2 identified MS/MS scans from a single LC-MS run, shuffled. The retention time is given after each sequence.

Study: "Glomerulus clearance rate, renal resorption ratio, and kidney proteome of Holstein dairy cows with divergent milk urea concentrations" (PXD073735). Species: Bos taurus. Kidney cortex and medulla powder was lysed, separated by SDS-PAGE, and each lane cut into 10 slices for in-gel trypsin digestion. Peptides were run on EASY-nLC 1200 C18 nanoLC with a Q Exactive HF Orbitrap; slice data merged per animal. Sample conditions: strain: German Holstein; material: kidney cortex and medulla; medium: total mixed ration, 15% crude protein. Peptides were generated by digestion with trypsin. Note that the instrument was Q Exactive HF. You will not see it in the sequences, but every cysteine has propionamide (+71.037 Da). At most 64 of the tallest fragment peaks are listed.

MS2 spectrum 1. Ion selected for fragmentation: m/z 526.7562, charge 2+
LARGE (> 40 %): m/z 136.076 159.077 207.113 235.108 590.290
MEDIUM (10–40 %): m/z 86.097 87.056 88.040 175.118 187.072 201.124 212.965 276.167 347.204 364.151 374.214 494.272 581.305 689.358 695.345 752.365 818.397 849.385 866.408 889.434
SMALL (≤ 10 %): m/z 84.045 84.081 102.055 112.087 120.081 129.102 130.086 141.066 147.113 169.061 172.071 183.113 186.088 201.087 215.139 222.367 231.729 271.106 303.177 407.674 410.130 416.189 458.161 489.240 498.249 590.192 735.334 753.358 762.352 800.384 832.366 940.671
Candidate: YAEVTDAQR (confidence 99%)
Fragment ions:
m/z 84.045: E-H2O immonium
m/z 88.040: D immonium
m/z 102.055: E immonium
m/z 112.087: R-NH3 immonium
m/z 136.076: Y immonium
m/z 159.077: internal-DA-CO
m/z 175.118: y1
m/z 183.113: internal-VT-H2O
m/z 187.072: internal-DA
m/z 201.087: internal-AE
m/z 201.124: internal-VT
m/z 207.113: a2
m/z 235.108: b2
m/z 303.177: y2
m/z 364.151: b3
m/z 374.214: y3
m/z 489.240: y4
m/z 590.290: y5
m/z 689.358: y6
m/z 800.384: y7-H2O
m/z 818.397: y7
m/z 889.434: y8
tR = 21.5 min

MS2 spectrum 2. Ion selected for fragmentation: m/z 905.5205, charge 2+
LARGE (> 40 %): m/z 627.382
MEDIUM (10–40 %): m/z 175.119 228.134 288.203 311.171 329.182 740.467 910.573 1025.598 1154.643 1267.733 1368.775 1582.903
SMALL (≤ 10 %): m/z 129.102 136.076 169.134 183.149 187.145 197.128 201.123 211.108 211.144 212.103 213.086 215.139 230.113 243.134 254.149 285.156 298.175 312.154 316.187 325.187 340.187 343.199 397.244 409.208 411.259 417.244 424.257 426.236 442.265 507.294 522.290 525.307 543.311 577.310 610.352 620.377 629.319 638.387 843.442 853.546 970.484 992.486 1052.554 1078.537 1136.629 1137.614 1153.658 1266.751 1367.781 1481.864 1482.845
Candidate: VQTLTLQ[Deamidated]DGLIPLEIR (confidence 99%)
Fragment ions:
m/z 175.119: y1
m/z 183.149: internal-IP-CO
m/z 187.145: internal-TL-CO
m/z 197.128: internal-TL-H2O
m/z 211.108: b2-NH3
m/z 211.144: internal-IP
m/z 212.103: internal-QT-H2O
m/z 215.139: internal-TL
m/z 228.134: b2
m/z 230.113: internal-QT
m/z 243.134: internal-LQ[Deamidated]
m/z 288.203: y2
m/z 298.175: internal-TLT-H2O
m/z 311.171: b3-H2O
m/z 312.154: b3-NH3
m/z 316.187: internal-TLT
m/z 325.187: internal-QTL-H2O
m/z 329.182: b3
m/z 340.187: internal-PLE
m/z 343.199: internal-QTL
m/z 417.244: y3
m/z 424.257: b4-H2O
m/z 442.265: b4
m/z 525.307: b5-H2O
m/z 543.311: b5
m/z 610.352: y5-NH3
m/z 627.382: y5
m/z 638.387: b6-H2O
m/z 740.467: y6
m/z 853.546: y7
m/z 910.573: y8
m/z 1025.598: y9
m/z 1052.554: b10-H2O
m/z 1136.629: y10-H2O
m/z 1137.614: y10-NH3
m/z 1154.643: y10
m/z 1267.733: y11
m/z 1368.775: y12
m/z 1481.864: y13
m/z 1582.903: y14
tR = 85.0 min